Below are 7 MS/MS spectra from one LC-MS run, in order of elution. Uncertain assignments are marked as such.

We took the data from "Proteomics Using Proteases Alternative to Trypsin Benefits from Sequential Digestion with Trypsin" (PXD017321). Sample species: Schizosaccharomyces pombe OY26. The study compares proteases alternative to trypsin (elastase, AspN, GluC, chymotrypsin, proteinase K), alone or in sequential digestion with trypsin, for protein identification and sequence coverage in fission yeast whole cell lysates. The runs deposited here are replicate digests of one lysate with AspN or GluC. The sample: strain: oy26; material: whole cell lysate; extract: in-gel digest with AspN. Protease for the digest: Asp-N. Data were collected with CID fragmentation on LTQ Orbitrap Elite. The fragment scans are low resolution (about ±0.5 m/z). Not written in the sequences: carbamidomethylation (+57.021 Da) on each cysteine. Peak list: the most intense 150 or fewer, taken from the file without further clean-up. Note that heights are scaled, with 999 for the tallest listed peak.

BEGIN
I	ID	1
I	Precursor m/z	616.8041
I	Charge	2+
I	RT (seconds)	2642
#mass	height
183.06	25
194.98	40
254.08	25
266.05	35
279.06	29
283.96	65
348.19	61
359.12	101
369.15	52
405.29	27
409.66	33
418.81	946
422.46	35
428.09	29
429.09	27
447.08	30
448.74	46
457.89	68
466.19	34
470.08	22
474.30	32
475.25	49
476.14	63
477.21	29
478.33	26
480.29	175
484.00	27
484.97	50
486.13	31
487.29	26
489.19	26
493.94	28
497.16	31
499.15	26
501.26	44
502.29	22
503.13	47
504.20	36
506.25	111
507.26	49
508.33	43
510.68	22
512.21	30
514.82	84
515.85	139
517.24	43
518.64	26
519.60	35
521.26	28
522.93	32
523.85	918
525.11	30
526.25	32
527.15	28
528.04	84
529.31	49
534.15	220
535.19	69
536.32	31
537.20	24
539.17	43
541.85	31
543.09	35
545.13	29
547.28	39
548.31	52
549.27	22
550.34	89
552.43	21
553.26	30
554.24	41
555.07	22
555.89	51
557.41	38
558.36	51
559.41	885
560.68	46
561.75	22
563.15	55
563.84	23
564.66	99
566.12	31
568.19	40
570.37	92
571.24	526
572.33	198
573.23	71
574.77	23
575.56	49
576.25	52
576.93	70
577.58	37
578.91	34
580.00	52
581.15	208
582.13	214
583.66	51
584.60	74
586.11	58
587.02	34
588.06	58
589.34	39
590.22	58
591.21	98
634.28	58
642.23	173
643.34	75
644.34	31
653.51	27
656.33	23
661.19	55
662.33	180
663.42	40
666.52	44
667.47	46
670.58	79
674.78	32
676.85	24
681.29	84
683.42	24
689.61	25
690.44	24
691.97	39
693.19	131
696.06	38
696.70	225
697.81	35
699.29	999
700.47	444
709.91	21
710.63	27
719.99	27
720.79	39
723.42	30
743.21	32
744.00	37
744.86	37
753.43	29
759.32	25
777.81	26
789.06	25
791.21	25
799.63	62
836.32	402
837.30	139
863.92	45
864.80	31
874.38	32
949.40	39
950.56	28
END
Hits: {"DAPIHGAPDRPS": "secure, 99%"}
Modified residues: none; Theoretical neutral mass: 1231.5945 Da; Error: -0.7 ppm; Share of listed intensity explained: 56%
Interpreted peaks:
- y7, 699.29
- y8 2+, 418.81
- y10 2+, 523.85
- y11 2+, 559.41
- y5, 571.24
- y7 iso1, 700.47
- y8, 836.32
- b5, 534.15
- y5 iso1, 572.33
- b7, 662.33
- y6, 642.23
- b10 2+, 515.85
- y8 iso1, 837.30
- a5, 506.25
- y3, 359.12
- b6, 591.21
- y11-H2O 2+, 550.34
- y10-H2O 2+, 514.82
- y7-H2O, 681.29
- y6 iso1, 643.34
- b5 iso1, 535.19
- a4, 369.15
- b7 iso1, 663.42
- y9, 949.40
- b3-H2O, 266.05
- b9, 874.38
- y9 iso1, 950.56
- b8, 759.32

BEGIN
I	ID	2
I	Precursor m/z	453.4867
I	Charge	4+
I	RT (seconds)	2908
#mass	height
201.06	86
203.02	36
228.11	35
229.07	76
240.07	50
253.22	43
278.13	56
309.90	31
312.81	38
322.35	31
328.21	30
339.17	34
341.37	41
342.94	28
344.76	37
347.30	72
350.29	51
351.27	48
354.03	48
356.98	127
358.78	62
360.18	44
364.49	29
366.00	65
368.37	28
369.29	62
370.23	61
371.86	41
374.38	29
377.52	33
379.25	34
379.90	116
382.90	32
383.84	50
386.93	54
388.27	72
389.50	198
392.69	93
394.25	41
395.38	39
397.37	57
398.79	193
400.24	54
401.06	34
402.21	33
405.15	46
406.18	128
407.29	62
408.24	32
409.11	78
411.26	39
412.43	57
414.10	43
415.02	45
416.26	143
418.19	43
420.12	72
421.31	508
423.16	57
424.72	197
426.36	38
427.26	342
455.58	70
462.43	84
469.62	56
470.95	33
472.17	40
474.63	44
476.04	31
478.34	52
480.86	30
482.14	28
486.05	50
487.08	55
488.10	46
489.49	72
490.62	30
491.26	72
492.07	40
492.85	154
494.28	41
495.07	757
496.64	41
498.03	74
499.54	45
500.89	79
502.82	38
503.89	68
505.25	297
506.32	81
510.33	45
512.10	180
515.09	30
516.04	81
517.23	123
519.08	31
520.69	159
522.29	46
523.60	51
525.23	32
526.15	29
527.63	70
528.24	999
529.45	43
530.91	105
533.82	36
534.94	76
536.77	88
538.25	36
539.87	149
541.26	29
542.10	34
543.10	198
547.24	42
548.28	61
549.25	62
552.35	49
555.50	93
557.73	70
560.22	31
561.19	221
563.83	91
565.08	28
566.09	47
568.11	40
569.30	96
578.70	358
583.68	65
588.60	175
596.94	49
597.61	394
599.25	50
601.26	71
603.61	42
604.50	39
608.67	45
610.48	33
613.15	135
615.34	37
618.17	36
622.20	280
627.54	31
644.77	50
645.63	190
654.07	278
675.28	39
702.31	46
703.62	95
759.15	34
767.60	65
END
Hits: {"DAGKRDEHINGLVQKM": "secure, 99%"}
Modified residues: none; Theoretical neutral mass: 1809.9156 Da; Error: +1.2 ppm; Share of listed intensity explained: 20%
Interpreted peaks:
- b5, 528.24
- b11 2+, 597.61
- y4, 505.25
- b12 2+, 654.07
- b11 3+, 398.79
- y9 2+, 520.69
- y3, 406.18
- b13 2+, 703.62
- y4 iso1, 506.32
- y2, 278.13

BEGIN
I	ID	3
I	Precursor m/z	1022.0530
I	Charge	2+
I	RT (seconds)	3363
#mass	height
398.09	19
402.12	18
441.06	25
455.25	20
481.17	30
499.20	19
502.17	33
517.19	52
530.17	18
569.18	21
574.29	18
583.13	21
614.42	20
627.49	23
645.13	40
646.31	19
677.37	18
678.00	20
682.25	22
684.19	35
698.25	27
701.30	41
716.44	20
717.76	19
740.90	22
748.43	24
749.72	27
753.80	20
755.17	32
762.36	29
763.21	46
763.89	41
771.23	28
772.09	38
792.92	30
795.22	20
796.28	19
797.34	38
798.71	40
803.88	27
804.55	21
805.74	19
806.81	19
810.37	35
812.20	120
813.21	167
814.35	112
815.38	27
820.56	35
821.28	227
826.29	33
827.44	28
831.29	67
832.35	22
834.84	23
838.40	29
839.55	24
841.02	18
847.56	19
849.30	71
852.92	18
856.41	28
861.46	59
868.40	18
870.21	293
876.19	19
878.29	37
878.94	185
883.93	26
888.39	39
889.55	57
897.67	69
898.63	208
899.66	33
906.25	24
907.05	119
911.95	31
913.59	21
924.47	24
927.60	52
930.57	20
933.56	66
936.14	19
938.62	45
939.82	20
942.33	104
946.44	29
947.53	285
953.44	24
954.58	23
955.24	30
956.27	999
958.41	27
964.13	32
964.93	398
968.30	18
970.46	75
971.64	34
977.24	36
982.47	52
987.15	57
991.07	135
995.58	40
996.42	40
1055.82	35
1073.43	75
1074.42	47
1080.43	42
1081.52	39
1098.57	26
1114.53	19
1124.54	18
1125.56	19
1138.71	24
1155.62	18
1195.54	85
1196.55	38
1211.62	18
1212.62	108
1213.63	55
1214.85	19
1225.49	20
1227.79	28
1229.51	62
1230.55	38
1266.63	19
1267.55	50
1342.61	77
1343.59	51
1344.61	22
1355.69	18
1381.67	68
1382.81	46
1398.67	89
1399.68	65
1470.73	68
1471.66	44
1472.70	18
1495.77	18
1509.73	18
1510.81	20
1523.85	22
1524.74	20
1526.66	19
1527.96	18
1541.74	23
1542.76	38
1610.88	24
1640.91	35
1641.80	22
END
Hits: {"DGDKTKWGGKGVLKAVGNVN": "secure, 99%"}
Modified residues: none; Theoretical neutral mass: 2042.0909 Da; Error: +0.3 ppm; Share of listed intensity explained: 46%
Interpreted peaks:
- b19 2+, 956.27
- y19 2+, 964.93
- b8-H2O, 870.21
- y17 2+, 878.94
- b7-H2O, 813.21
- y13, 1212.62
- y14, 1398.67
- y13-NH3, 1195.54
- b13, 1342.61
- y10, 970.46
- b10, 1073.43
- b14, 1470.73
- y14-NH3, 1381.67
- b7, 831.29
- y14 iso1, 1399.68
- b12, 1229.51
- y13 iso1, 1213.63
- b5, 517.19
- b13 iso1, 1343.59
- b10 iso1, 1074.42
- y14-NH3 iso1, 1382.81
- b14 iso1, 1471.66
- y7, 701.30
- b6, 645.13
- b8, 888.39
- y8-NH3, 797.34
- y13-NH3 iso1, 1196.55
- b12 iso1, 1230.55
- b16, 1640.91
- y10 iso1, 971.64
- y5, 502.17
- y11, 1098.57
- y10-NH3, 953.44
- b15, 1541.74
- b7 iso1, 832.35
- b16 iso1, 1641.80
- y9, 913.59
- b6 iso1, 646.31

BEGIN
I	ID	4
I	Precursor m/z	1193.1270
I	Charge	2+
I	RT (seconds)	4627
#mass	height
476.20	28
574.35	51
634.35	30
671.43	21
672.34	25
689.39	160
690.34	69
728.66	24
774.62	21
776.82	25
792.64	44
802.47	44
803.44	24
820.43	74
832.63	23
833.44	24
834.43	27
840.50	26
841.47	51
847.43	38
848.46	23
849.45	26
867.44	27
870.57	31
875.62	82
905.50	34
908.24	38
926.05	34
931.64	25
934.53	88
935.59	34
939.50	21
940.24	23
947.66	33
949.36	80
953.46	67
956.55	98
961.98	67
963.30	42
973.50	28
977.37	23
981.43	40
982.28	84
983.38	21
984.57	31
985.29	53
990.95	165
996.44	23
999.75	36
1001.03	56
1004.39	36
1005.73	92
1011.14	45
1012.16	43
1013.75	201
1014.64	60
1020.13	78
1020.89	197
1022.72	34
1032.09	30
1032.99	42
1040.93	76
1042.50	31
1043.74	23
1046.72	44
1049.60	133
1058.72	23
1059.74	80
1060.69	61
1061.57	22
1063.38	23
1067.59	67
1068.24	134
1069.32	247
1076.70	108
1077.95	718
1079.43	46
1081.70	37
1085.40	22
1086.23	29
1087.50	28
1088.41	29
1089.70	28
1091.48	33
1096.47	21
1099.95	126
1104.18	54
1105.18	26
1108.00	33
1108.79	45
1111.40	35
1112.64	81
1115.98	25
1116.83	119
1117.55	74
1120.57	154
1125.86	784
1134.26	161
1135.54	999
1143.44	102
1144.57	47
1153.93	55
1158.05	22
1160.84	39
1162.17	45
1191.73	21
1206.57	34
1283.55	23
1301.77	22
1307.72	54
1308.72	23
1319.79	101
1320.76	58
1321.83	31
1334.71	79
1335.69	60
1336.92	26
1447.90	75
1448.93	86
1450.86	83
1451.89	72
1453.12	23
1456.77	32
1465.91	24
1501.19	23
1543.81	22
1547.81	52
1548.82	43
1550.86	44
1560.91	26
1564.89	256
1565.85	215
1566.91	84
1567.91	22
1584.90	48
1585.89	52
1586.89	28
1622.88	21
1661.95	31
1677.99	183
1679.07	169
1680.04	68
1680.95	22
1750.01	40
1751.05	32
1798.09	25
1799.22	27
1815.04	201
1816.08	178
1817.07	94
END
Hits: {"DATGPKHINMEISRAQFEKLV at M+1": "favoured, 75%", "DATGPKHINMEISRAQ[+0.9840]FEKLV": "outside chance, 20%"}
The 1 Da shift has two readings: isotope or deamidation.
Interpreted peaks for the leading candidate:
- y20 2+, 1135.54
- b19 2+, 1077.95
- y13, 1564.89
- y13 iso1, 1565.85
- b18 2+, 1013.75
- y15, 1815.04
- y17 2+, 1020.89
- y14, 1677.99
- y15 iso1, 1816.08
- y14 iso1, 1679.07
- b20 2+, 1134.26
- b7-H2O, 689.39
- y19 2+, 1099.95
- y11, 1319.79
- b9, 934.53
- y12, 1450.86
- b16 2+, 875.62
- b8, 820.43
- y12 iso1, 1451.89
- y11 iso1, 1320.76
- b12, 1307.72
- y13-NH3, 1547.81
- b14, 1550.86
- b8-H2O, 802.47
- y13-NH3 iso1, 1548.82
- b16, 1750.01
- b9 iso1, 935.59
- b16 iso1, 1751.05
- b12 iso1, 1308.72
- y11-H2O, 1301.77

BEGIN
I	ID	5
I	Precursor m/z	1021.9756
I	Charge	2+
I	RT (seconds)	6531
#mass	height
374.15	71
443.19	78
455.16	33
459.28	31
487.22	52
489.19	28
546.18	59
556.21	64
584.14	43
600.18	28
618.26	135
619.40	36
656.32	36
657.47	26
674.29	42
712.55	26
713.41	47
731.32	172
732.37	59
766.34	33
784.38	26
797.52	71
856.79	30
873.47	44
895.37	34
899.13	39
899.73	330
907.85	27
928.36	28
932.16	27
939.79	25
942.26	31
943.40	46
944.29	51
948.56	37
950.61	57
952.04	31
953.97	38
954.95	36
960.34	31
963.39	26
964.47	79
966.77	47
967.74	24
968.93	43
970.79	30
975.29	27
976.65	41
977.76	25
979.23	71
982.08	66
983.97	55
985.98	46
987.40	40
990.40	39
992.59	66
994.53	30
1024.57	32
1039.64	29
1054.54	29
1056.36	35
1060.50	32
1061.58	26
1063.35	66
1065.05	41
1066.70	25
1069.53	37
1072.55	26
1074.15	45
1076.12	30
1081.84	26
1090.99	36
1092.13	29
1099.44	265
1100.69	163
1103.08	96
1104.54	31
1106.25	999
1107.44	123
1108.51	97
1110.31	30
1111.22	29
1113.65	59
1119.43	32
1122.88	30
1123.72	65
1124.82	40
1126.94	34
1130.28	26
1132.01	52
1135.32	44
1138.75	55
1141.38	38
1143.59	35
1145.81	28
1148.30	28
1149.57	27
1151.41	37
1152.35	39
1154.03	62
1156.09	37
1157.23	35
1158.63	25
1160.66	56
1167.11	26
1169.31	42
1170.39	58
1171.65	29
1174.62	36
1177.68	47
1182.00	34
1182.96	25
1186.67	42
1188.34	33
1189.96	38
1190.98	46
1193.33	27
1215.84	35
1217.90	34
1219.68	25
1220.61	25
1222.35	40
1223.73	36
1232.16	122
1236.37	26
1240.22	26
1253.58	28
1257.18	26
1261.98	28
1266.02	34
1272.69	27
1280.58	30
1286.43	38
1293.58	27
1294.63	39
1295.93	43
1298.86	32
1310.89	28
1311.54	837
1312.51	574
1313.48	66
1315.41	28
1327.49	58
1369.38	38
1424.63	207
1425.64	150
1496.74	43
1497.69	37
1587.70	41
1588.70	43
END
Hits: {"DEPLYIPDPEAQKPEDW at M+1": "secure, 99%"}
Modified residues: none; Theoretical neutral mass: 2040.9317 Da; Share of listed intensity explained: 33%
Interpreted peaks:
- y11, 1311.54
- y11 iso1, 1312.51
- y15 2+, 899.73
- y9, 1099.44
- y12, 1424.63
- b6, 731.32
- y12 iso1, 1425.64
- b5, 618.26
- y4, 546.18
- b6 iso1, 732.37
- b8, 943.40
- y7, 873.47
- b13, 1496.74
- y13 iso1, 1588.70
- y5, 674.29
- y13, 1587.70
- b13 iso1, 1497.69
- b5 iso1, 619.40
- b4, 455.16
- y11-H2O, 1293.58

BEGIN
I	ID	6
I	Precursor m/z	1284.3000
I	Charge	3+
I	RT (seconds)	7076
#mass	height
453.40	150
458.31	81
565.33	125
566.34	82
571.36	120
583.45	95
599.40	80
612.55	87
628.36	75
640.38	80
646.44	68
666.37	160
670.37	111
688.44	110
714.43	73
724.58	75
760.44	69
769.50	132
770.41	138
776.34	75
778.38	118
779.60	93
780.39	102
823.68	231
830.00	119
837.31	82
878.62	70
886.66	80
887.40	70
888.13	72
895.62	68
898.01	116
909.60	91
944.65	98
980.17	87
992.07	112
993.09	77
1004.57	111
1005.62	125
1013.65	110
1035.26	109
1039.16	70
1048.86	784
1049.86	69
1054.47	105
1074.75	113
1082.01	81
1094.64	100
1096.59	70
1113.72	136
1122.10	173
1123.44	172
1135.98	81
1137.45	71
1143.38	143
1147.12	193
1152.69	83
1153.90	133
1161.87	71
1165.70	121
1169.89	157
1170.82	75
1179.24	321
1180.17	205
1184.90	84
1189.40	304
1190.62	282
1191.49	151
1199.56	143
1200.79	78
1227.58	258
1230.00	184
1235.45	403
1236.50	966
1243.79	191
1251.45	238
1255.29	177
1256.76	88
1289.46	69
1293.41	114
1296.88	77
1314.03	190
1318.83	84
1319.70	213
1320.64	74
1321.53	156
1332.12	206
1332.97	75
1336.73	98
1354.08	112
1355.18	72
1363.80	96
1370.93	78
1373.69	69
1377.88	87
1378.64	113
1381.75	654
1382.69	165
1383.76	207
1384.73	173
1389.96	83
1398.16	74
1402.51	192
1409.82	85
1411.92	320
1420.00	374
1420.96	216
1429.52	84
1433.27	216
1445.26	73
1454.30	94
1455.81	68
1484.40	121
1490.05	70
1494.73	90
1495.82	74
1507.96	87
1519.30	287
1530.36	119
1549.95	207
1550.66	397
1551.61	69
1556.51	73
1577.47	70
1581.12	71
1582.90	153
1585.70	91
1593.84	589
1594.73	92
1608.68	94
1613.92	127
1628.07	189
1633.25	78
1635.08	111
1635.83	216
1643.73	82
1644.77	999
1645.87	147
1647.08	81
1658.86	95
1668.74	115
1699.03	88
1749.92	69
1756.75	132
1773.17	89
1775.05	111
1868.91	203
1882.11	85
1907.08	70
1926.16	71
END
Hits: {"EVCEAVKGMWKPSAAQPIIFNLPATVEMSTPNTYA": "secure, 99%"}
Modified residues: only the fixed ones; Theoretical neutral mass: 3849.8780 Da; Error: +0.0 ppm; Share of listed intensity explained: 27%
Interpreted peaks:
- b15, 1644.77
- b19 2+, 1048.86
- y13, 1381.75
- b22 2+ or y34-H2O 3+, 1235.45
- b26 2+, 1420.00
- b21 2+, 1179.24
- b24 2+, 1319.70
- b28 2+, 1549.95
- y17, 1868.91
- b20 2+, 1122.10
- y13 iso1, 1382.69
- y6, 666.37
- b15 iso1, 1645.87
- y5, 565.33
- b27 2+, 1484.40
- b18 2+, 992.07
- b9, 1004.57
- b6-H2O, 670.37
- y9, 1013.65
- b6, 688.44
- y15, 1608.68
- y14, 1494.73
- b11, 1318.83
- y14 iso1, 1495.82
- y27 2+, 1490.05

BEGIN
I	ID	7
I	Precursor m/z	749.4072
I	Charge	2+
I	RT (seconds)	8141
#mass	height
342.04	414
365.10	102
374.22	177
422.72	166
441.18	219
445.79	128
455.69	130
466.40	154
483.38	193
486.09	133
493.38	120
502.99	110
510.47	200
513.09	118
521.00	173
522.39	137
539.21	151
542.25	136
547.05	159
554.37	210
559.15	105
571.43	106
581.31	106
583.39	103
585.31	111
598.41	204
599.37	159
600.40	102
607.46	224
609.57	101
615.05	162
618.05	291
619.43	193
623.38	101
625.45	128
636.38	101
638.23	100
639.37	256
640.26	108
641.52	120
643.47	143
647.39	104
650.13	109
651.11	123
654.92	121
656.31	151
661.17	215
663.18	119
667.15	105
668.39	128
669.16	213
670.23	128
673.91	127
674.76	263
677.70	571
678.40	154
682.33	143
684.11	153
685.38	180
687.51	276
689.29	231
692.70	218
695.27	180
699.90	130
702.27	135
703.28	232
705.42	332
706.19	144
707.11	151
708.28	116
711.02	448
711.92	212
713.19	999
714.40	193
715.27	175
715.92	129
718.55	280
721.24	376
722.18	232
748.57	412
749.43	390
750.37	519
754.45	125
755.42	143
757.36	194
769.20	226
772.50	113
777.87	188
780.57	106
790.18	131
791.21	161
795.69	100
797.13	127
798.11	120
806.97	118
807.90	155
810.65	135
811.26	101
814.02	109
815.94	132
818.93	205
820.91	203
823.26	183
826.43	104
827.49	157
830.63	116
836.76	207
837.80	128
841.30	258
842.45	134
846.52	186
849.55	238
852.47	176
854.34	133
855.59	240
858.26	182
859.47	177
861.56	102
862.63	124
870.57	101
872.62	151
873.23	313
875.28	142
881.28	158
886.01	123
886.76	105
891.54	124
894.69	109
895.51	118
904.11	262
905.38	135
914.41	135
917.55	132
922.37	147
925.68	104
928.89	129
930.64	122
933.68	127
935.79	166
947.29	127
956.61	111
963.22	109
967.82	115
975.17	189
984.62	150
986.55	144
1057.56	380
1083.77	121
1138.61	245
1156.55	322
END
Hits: none found